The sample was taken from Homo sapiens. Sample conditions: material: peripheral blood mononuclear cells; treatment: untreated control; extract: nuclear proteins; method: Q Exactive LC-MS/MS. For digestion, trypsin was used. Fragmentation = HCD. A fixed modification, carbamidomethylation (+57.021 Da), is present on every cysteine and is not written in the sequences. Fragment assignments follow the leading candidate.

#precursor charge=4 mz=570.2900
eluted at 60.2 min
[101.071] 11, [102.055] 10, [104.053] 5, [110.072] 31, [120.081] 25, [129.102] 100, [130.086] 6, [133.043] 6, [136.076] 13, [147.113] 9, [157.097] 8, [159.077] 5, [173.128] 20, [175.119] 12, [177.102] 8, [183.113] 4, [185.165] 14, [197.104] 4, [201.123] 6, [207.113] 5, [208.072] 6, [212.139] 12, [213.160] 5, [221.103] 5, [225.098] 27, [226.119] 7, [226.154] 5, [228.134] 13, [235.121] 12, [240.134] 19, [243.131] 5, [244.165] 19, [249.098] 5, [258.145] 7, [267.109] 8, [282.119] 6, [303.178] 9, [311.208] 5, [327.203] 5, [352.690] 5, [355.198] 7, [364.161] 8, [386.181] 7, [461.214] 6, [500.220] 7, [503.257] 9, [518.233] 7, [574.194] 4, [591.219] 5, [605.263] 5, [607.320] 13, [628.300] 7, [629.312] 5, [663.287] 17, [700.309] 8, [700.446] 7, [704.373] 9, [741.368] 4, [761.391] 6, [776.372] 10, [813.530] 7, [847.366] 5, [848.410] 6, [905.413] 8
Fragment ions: {"Q immonium": 101.071, "E immonium": 102.055, "H immonium": 110.072, "F immonium": 120.081, "y1-H2O": 129.102, "y1-NH3": 130.086, "y1": 147.113, "a2": 197.104, "b2": 225.098, "y2-H2O": 226.154, "y2": 244.165, "b3": 282.119, "y6++": 352.690, "y3-H2O": 355.198, "internal PHE": 364.161, "internal PPHE": 461.214, "b5": 500.220, "y5": 607.320, "b7": 700.309, "y6": 704.373, "y7": 761.391, "b8": 847.366}
Sequence: SHGFAAEFKLVDQSGPPHEPK
Assignment confidence: probable
Calculated monoisotopic mass: 2277.1178 Da; Error: +5.7 ppm; Bond coverage: 10 of 20; Organism: Homo sapiens; Measured neutral mass: 2277.131 Da; Order not shown by the fragments: S1-H2, F4-A5, A6-E7, K9-S14, P17-E19